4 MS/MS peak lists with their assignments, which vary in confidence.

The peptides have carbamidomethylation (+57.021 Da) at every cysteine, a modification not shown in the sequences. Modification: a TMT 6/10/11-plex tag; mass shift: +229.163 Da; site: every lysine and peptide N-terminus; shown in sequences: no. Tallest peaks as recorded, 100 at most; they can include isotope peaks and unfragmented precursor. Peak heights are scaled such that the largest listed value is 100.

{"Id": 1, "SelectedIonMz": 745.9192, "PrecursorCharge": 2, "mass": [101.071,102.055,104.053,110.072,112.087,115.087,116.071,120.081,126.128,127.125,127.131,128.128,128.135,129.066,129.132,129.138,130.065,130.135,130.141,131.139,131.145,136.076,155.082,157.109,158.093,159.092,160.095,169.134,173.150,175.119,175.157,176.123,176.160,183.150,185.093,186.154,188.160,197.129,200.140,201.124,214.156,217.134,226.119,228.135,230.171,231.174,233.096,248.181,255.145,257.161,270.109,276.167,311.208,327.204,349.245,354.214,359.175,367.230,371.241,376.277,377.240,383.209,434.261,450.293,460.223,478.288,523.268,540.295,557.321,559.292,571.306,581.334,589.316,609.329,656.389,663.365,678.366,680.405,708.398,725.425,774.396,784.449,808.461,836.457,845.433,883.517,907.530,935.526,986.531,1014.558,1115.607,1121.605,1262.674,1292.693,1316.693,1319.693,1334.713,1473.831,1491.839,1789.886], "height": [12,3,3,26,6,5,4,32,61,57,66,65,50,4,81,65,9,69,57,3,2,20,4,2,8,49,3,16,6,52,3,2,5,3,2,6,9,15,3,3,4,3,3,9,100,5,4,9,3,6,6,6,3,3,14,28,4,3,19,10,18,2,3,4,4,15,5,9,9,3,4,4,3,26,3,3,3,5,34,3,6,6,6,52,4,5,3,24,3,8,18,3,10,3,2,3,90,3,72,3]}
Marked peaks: none
Peptide call: no confident match

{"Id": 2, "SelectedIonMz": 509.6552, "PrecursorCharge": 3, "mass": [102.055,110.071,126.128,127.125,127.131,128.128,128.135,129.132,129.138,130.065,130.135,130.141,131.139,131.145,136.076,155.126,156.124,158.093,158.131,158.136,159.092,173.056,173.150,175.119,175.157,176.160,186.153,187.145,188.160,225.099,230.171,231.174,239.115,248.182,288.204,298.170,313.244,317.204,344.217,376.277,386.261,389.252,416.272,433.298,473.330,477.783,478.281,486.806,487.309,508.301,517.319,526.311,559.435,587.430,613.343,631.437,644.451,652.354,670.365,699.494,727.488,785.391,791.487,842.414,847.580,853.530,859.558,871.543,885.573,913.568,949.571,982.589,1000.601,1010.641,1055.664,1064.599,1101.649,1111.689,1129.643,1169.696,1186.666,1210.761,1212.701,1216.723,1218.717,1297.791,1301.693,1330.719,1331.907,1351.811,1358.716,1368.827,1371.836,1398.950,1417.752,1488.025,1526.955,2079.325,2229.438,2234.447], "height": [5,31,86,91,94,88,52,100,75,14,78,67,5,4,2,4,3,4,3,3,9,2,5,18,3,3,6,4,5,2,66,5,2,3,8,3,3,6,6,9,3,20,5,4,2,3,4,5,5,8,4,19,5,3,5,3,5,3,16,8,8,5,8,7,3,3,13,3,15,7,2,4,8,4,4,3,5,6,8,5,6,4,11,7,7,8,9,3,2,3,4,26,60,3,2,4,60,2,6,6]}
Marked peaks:
376.277  y1
433.298  y2
847.580  y4
1010.641  y5
1111.689  y6
1210.761  y7
317.204  b1
416.272  b2
517.319  b3
1526.955  parent
136.076  imm. Y
230.171  cleaved tag
126.128  reporter ion
127.125  reporter ion
127.131  reporter ion
128.128  reporter ion
128.135  reporter ion
129.132  reporter ion
129.138  reporter ion
130.135  reporter ion
130.141  reporter ion
131.139  reporter ion
131.145  reporter ion
231.174  cleaved tag isotope
Peptide call: SVTYGKGK
Probability: 90%
Could also be: -

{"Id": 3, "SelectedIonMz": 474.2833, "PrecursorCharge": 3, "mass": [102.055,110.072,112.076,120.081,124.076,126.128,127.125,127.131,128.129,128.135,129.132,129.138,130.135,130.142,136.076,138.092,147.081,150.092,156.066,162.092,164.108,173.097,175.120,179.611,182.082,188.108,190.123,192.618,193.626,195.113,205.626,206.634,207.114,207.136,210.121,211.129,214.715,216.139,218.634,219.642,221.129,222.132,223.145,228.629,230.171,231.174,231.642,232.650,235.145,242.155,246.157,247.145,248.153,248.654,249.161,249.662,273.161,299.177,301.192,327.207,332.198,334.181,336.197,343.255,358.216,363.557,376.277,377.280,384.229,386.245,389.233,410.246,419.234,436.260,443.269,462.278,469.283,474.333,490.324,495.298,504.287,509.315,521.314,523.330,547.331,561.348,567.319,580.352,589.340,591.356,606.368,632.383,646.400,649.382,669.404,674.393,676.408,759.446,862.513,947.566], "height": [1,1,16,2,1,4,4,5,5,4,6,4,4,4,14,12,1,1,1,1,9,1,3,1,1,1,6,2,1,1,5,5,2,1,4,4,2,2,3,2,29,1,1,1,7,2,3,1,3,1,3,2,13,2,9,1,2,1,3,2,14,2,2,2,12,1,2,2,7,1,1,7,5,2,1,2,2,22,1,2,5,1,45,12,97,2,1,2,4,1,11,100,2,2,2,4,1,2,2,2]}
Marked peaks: none
Peptide call: no peptide assigned

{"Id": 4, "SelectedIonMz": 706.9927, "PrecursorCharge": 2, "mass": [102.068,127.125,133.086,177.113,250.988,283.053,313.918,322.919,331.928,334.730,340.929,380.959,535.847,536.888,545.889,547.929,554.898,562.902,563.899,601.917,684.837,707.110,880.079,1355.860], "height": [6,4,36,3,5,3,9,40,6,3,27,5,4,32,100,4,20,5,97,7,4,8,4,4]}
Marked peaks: none
Peptide call: none found

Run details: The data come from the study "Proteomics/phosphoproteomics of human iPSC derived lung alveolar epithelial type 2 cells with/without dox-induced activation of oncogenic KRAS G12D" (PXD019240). Species: Homo sapiens. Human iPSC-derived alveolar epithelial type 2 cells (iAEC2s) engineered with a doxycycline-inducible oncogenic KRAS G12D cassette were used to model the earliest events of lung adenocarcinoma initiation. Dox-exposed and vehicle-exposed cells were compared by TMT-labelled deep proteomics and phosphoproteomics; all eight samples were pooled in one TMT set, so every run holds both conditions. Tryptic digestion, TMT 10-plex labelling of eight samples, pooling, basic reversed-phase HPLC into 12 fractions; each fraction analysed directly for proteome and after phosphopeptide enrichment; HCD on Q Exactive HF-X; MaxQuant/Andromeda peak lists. Proteolytic enzyme: trypsin. Mass spectrometer: Q Exactive HF-X. Fragments with a clear isotope pattern were recalculated as singly charged ions.